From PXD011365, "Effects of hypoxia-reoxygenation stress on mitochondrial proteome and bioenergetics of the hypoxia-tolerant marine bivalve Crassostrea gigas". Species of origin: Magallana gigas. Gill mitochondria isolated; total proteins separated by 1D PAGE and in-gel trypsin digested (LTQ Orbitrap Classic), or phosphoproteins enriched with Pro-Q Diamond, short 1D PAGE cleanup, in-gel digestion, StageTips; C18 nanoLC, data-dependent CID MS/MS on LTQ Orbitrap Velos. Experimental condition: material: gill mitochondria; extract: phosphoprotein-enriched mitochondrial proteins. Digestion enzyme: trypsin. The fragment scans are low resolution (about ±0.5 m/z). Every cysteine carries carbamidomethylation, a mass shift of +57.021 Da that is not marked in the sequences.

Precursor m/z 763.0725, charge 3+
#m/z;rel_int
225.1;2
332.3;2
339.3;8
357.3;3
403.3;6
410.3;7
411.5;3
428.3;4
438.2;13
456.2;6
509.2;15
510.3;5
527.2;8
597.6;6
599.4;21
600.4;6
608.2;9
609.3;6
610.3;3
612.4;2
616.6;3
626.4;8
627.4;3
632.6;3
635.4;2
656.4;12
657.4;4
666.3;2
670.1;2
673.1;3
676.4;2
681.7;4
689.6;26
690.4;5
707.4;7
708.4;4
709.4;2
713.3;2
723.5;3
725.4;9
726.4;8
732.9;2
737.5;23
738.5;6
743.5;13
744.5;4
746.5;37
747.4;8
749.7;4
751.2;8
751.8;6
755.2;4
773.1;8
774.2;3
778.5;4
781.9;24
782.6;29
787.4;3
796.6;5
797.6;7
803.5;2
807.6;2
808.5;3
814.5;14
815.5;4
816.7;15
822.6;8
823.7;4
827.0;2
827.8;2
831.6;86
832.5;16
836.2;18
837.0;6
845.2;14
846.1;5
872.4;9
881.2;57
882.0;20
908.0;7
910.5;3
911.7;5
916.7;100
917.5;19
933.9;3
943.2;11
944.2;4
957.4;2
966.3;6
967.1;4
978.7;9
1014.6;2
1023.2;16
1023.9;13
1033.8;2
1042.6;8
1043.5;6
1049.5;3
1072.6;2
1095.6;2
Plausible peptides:
1) EINVAVVANPSHLEASGPVAQGK (99%)
Elemental formula: C99H163N29O33
Calculated mass: 2286.1968 Da
Error: -0.5 ppm
Share of listed intensity explained: 60%
Observed mass: 2286.196 Da
Residues whose order the peaks leave open: E1-I2, P10-E14, P18-V19, Q21-K23
Identified fragments: b(2)-H2O at 225.1, y(3) at 332.3, b(3) at 357.3, y(4) at 403.3, b(4)-H2O at 438.2, b(4) at 456.2, y(6) at 599.4, y(6) M+1 at 600.4, b(6) at 626.4, b(6) M+1 at 627.4, y(7) at 656.4, y(7) M+1 at 657.4, y(14)++ at 689.6, b(7)-H2O at 707.4, b(7) at 725.4, b(14)++ or y(15)-H2O++ at 737.5, y(8) at 743.5, y(8) M+1 at 744.5, y(15)++ at 746.5, b(15)++ or y(16)-H2O++ at 773.1, y(16)++ at 781.9, b(8) at 796.6, y(9) at 814.5, y(9) M+1 at 815.5, b(16)++ at 816.7, y(17)-H2O++ at 822.6, y(17)++ at 831.6, b(17)++ at 845.2, y(18)++ at 881.2, b(9) at 910.5, y(19)++ at 916.7, b(19)++ at 943.2, b(20)++ at 978.7, y(21)++ at 1023.2